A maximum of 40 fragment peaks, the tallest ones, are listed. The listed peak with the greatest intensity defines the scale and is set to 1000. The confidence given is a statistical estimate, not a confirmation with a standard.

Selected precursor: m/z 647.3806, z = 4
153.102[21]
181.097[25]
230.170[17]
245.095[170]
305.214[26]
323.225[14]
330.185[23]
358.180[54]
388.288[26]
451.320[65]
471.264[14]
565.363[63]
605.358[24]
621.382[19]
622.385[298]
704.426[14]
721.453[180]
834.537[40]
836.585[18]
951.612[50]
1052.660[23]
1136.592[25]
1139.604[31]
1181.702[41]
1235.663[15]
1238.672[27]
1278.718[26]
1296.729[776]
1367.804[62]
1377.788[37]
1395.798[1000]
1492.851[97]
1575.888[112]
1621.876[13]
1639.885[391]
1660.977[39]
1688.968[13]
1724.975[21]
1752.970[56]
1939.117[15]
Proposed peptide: [TMTpro]-VK[TMTpro]DTEDVPM[Oxidation]ILVGNK[TMTpro], very strong
Mods: a TMTpro tag on the N-terminus, a TMTpro tag on K2, oxidation on M9 and a TMTpro tag on K15
Elemental formula: C96[13C]21H199N21[15N]6O34S
Precursor error: +0.5 ppm
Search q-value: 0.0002
Taxon: Rattus norvegicus
Assigned peaks:
153.102[21] (unknown)
181.097[25] (unknown)
230.170[17] (unknown)
245.095[170] (int PM[Oxidation])
305.214[26] (whole tag)
323.225[14] (unknown)
330.185[23] (unknown)
358.180[54] (int PM[Oxidation]I)
388.288[26] (unknown)
451.320[65] (y1)
471.264[14] (int PM[Oxidation]IL)
565.363[63] (y2)
605.358[24] (y3-NH3)
621.382[19] (unknown)
622.385[298] (y3)
704.426[14] (y4-NH3)
721.453[180] (y4)
834.537[40] (y5)
836.585[18] (b2)
951.612[50] (b3)
1052.660[23] (b4)
1136.592[25] (unknown)
1139.604[31] (unknown)
1181.702[41] (b5)
1235.663[15] (unknown)
1238.672[27] (unknown)
1278.718[26] (b6-H2O)
1296.729[776] (b6)
1367.804[62] (a7)
1377.788[37] (b7-H2O)
1395.798[1000] (b7)
1492.851[97] (b8)
1575.888[112] (b9-CH4SO)
1621.876[13] (b9-H2O)
1639.885[391] (b9)
1660.977[39] (unknown)
1688.968[13] (b10-CH4SO)
1724.975[21] (a10)
1752.970[56] (b10)
1939.117[15] (unknown)

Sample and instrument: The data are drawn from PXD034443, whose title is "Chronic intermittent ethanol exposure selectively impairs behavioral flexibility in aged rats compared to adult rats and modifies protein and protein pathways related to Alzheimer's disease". Biological source: Rattus norvegicus. Recorded for this sample: material: hippocampus; time: aged (70 weeks old at start); tmt mix: ethanol gavage and water gavage rats; fraction: 7. The digest was prepared with trypsin. Instrument of acquisition: Q Exactive HF.